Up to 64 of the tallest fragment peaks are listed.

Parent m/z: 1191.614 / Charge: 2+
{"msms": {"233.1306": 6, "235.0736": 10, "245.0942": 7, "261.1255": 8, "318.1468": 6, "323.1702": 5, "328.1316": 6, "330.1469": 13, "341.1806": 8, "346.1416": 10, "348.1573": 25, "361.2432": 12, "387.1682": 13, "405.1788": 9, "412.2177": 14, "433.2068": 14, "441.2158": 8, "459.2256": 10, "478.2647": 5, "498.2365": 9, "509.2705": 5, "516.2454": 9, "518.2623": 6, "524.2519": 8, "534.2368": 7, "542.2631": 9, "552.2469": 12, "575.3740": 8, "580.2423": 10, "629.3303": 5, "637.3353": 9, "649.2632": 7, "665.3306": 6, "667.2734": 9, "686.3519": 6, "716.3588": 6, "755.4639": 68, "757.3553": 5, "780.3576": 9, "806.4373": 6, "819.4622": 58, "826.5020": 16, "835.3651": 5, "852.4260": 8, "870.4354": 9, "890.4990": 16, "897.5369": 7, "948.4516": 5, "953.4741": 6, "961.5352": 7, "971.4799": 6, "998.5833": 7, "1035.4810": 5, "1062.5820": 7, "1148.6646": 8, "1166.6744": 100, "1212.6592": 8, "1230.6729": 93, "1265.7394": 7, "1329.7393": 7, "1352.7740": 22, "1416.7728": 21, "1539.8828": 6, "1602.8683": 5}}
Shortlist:
1. ISM[Oxidation]LGFDSVSVPATAAPM[Oxidation]TITLK (very strong, 99%)
Modifications: oxidation on M3 and oxidation on M18
Formula: C105H176N24O34S2
Theoretical neutral mass: 2381.2222 Da
Matched intensity: 77%
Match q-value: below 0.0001
Taxon: Flavobacterium johnsoniae
Precursor neutral mass: 2381.213 Da
Annotated peaks: 361.2432 = y3, 575.3740 = y5, 819.4622 = y7, 890.4990 = y8, 961.5352 = y9, 1062.5820 = y10, 1230.6729 = y12, 1329.7393 = y13, 1416.7728 = y14, 1602.8683 = y16, 348.1573 = b3, 518.2623 = b5, 665.3306 = b6, 780.3576 = b7, 755.4639 = y7-64, 826.5020 = y8-64, 897.5369 = y9-64, 998.5833 = y10-64, 1166.6744 = y12-64, 1212.6592 = y12-18, 1265.7394 = y13-64, 1352.7740 = y14-64, 330.1469 = b3-18, 716.3588 = b7-64, 948.4516 = b9-18, 1035.4810 = b10-18, 637.3353 = a6, 318.1468 = int. M[Oxidation]LG, 328.1316 = int. PM[Oxidation]T-18, 341.1806 = int. PATA, 346.1416 = int. PM[Oxidation]T, 387.1682 = int. AAPM[Oxidation], 405.1788 = int. SM[Oxidation]LG, 412.2177 = int. PATAA, 433.2068 = int. LGFD, 459.2256 = int. PM[Oxidation]TI, 509.2705 = int. PATAAP

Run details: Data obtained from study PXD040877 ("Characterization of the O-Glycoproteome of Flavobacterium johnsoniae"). Sample species: Flavobacterium johnsoniae UW101. Protease used: trypsin. Measured on Orbitrap Fusion Lumos.